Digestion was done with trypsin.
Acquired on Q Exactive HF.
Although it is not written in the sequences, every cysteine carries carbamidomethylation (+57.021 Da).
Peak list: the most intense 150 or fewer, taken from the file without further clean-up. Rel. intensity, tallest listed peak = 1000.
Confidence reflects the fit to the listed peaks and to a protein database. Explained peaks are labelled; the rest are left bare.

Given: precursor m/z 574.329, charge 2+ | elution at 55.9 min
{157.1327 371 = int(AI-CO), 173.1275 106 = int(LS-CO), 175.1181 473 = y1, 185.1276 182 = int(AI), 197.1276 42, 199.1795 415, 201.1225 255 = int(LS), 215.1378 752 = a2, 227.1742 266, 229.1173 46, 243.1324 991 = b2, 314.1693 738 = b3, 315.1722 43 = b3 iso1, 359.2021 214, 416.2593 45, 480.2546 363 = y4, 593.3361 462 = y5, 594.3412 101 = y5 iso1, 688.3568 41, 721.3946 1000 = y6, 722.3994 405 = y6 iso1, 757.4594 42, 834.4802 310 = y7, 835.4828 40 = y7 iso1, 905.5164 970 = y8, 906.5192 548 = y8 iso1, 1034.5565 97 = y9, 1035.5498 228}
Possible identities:
- LEAIQLSAFR 0.99
PTMs: none
Elemental formula: C52H86N14O15
Monoisotopic mass: 1146.6397 Da
Share of listed intensity explained: 86%
Bond coverage: 7 of 9
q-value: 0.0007
Order not fixed by the main ion series: S7-F9